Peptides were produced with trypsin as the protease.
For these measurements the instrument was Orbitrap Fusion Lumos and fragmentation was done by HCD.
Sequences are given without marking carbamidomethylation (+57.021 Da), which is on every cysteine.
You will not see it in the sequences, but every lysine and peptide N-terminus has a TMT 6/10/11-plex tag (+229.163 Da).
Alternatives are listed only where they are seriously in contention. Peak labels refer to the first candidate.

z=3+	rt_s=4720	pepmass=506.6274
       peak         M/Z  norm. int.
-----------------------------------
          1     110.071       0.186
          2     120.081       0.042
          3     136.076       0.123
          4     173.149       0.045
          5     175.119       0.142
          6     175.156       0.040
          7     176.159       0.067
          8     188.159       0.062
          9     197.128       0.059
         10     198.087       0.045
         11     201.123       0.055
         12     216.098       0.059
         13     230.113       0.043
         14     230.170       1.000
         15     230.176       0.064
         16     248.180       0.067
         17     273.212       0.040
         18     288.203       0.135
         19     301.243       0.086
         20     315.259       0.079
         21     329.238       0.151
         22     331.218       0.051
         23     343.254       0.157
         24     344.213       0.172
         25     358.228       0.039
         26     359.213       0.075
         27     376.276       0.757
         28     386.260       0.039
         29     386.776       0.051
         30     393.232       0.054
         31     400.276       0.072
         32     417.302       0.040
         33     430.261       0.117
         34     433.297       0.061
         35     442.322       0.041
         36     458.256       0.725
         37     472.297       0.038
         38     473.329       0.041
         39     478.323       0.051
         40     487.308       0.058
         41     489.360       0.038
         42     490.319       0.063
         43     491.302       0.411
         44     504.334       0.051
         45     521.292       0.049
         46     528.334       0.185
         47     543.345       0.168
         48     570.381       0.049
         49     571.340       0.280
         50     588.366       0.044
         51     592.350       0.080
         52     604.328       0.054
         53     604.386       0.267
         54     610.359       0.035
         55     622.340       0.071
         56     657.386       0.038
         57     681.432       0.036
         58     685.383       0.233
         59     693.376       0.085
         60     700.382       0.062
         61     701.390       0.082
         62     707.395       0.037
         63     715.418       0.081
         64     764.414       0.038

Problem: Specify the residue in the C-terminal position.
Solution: Lysine, symbol K.

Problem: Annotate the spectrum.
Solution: 376.276: y1, 491.302: y2, 604.386: y3, 344.213: b1, 458.256: b2, 571.340: b3, 685.383: b4, 715.418: y4-17, 430.261: a2, 543.345: a3, 657.386: a4, 198.087: int. NT-18, 216.098: int. NT, 230.113: int. TQ, 230.170: tag ion

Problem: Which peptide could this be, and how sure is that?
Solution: NNLNTQLDK
Reliability: 99%
Probably co-isolated: AGYTAAYSEK/3 at m/z 506.94, with 358.228: b2, 521.292: b3, 592.350: y3, 622.340: b4, 693.376: b5, 764.414: b6